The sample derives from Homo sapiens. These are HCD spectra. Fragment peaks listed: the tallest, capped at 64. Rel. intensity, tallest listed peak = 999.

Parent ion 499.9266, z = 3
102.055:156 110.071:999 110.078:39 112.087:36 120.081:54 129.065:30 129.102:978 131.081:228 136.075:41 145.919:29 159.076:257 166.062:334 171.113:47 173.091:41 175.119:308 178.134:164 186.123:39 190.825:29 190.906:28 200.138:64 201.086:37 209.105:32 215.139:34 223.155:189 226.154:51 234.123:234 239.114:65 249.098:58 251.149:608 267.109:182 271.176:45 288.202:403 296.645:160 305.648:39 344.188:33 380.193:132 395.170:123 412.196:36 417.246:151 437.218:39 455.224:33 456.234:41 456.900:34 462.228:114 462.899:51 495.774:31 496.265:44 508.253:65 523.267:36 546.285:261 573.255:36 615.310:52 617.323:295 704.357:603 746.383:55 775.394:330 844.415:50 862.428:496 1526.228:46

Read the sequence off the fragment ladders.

The neutral mass calculated from the precursor m/z 499.9266 and charge 3+ is 1496.758 Da.

y series from the C-terminal end, starting value H2O + H+ (19.018):
y1 175.119: +156.101 = R
y2 288.202: +113.083 = L/I
y3 417.246: +129.044 = E
y4 546.285: +129.039 = E
y5 617.323: +71.038 = A
y6 704.357: +87.034 = S
y7 775.394: +71.037 = A
y8 862.428: +87.034 = S
MH+ minus the last y ion: 635.34 = a stretch that the mass alone does not identify

In the b series, reading runs from the N-terminus and begins at a proton (1.007):
b2 251.149: +250.142 = a gap, perhaps H + L/I
b3 380.193: +129.044 = E
b4 437.218: +57.025 = G
b5 508.253: +71.035 = A

Between the cleavages of b 508.253 and y 862.428, by the precursor mass: 128.09 = K

Together the steps give <gap 250.142>EGAKSASAEELR, with each open stretch written as its mass. L stands for leucine or isoleucine, which have the same mass.

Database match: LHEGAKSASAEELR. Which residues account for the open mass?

250.142 = LH (calculated 250.143)
Total: 1496.758 Da calculated, 1496.758 Da from the precursor.

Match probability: 0.99
Interpreted peaks: {"imm(E)": 102.055, "imm(H)": 110.071, "imm(R-NH3)": 112.087, "int(GA)": 129.065, "int(SA-CO)": 131.081, "int(SA)": 159.076, "int(AE-CO)": 173.091, "y1": 175.119, "int(AK)": 200.138, "int(AE)": 201.086, "a2": 223.155, "int(HE-CO)": 239.114, "int(HE-H2O)": 249.098, "b2": 251.149, "int(HE)": 267.109, "y2-NH3": 271.176, "y2": 288.202, "b3": 380.193, "int(HEGA)": 395.170, "y3": 417.246, "b4": 437.218, "b5": 508.253, "y4": 546.285, "y12-H2O 2+": 615.310, "y5": 617.323, "y6": 704.357, "y7": 775.394, "y8-H2O": 844.415, "y8": 862.428}